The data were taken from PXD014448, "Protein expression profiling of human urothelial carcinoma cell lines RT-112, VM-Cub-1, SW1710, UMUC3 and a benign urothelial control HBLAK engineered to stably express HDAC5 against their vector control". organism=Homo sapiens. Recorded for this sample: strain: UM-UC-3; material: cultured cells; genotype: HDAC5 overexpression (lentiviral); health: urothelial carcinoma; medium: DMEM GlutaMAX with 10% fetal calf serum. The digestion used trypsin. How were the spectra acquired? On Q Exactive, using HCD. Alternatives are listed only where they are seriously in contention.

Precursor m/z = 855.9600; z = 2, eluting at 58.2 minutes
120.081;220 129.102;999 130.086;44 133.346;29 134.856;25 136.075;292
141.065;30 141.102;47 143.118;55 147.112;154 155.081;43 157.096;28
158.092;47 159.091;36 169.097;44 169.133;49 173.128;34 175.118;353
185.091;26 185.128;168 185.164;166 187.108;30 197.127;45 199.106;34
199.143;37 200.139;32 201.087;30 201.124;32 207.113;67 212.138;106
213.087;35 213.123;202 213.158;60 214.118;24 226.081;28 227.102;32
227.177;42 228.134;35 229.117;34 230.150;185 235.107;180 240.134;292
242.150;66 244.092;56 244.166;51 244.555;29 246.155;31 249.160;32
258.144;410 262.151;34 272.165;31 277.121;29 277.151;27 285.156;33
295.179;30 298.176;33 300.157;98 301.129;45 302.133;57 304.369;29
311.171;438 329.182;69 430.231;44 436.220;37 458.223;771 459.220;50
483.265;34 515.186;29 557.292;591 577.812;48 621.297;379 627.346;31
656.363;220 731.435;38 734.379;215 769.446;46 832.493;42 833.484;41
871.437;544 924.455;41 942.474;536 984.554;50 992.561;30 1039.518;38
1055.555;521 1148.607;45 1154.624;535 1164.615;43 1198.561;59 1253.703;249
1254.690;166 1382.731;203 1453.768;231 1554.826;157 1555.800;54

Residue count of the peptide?
It has 17 residues.

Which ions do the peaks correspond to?
175.118	y1
262.151	y2
621.297	y7
734.379	y8
871.437	y9
436.220	y9++
942.474	y10
1055.555	y11
1154.624	y12
577.812	y12++
1253.703	y13
627.346	y13++
1382.731	y14
1453.768	y15
1554.826	y16
157.096	b1
258.144	b2
329.182	b3
458.223	b4
557.292	b5
656.363	b6
769.446	b7
158.092	y1-NH3
924.455	y10-H2O
240.134	b2-H2O
311.171	b3-H2O
129.102	a1
230.150	a2
430.231	a4
185.128	internal LA
185.164	internal VL-CO
199.143	internal VV
201.087	internal AE
201.124	internal EV-CO
213.158	internal VL
228.134	internal LGG
229.117	internal EV
285.156	internal LGGG
300.157	internal AEV
302.133	internal TAE

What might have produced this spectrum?
(cam)-VTAEVVLAHLGGGSTSR - 0.90

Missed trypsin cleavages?
Missed cleavages: none.

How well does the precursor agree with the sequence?
Against the calculated m/z of 855.9603, the error is -0.4 ppm.